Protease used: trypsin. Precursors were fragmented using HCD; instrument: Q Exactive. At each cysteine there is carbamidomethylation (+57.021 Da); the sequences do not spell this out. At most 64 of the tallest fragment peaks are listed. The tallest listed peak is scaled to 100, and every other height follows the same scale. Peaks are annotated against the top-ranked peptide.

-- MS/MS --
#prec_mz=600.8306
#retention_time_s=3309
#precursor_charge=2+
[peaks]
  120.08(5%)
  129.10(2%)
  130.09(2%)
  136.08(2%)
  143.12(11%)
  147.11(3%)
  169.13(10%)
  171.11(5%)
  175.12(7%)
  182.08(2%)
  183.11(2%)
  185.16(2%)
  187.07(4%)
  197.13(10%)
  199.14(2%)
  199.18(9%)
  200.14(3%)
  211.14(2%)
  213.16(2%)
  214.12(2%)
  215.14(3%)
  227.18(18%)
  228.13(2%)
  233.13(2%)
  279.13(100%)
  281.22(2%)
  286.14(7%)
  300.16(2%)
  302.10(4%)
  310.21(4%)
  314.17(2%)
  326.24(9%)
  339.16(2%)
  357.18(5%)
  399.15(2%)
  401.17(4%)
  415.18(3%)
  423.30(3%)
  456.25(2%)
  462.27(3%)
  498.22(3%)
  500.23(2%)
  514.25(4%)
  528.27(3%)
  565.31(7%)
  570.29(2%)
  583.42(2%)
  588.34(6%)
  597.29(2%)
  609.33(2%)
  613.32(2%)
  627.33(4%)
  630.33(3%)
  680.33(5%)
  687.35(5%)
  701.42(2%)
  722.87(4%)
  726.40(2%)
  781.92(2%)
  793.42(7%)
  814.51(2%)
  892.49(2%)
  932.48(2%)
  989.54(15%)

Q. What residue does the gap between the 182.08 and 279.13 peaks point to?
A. The gap is 97.05, which matches proline (P), residue mass 97.05.

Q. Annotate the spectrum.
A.
y1 +Y	182.08
y2 +P	279.13
b2 +IL	227.18
b3 +V	326.24
b7	726.40
a2	199.18
int DGE	302.10
int VVD	314.17
int DGEP	399.15
int VDGE	401.17
imm Y	136.08

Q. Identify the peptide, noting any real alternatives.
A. ILVVDGEPVPY
Chance of being right: 99%
Runners-up: none close

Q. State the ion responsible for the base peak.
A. The peak at m/z 279.13 is the ion y2, which here means the last 2 residues (PY), charge 1+.